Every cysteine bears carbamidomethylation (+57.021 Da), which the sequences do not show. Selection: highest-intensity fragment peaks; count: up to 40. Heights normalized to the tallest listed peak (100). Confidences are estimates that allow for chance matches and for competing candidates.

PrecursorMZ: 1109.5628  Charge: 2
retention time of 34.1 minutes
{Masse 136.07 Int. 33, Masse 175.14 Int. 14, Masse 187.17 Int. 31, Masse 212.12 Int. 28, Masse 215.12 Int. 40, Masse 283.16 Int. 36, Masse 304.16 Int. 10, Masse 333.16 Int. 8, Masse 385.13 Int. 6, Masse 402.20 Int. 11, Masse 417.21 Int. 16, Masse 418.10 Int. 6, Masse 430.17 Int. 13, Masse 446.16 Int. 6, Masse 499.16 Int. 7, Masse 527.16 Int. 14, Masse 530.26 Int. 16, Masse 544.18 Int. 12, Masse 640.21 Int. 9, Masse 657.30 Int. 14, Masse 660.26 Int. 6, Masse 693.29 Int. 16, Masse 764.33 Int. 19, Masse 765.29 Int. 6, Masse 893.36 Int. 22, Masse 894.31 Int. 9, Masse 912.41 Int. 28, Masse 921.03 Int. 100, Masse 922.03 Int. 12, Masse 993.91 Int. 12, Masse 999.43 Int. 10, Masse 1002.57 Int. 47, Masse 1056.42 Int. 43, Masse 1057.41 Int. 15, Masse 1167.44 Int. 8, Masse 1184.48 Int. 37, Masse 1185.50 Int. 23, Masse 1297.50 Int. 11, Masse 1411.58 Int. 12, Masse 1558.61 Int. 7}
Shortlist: {"TLYPNAFNLQYEAYLLER": 0.99}
Theoretical neutral mass: 2217.1106 Da | Error: +0.2 ppm | Bonds covered: 14 of 17 | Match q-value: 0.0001 | Protein: Integrator complex subunit 10 (IntS10, Q9VZM7) | Protein positions: 35-52 | Protein's organism: Drosophila melanogaster
Explained peaks:
  136.07 imm(Y)
  175.14 y(1)+
  187.17 a(2)+
  215.12 b(2)+
  304.16 y(2)+
  417.21 y(3)+
  418.10 y(3)+ 13C
  530.26 y(4)+
  640.21 y(10)-H2O++
  660.26 b(6)+
  693.29 y(5)+
  764.33 y(6)+
  765.29 y(6)+ 13C
  893.36 y(7)+
  894.31 y(7)+ 13C
  921.03 y(15)++
  1002.57 y(16)++
  1056.42 y(8)+
  1057.41 y(8)+ 13C
  1167.44 y(9)-NH3+
  1184.48 y(9)+
  1185.50 y(9)+ 13C
  1297.50 y(10)+
  1411.58 y(11)+
  1558.61 y(12)+

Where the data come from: The study's record names Drosophila melanogaster and Homo sapiens. The sample: strain: S2. Proteolytic enzyme: trypsin. Acquired on Orbitrap Fusion. Fragment tolerance: 0.5 m/z.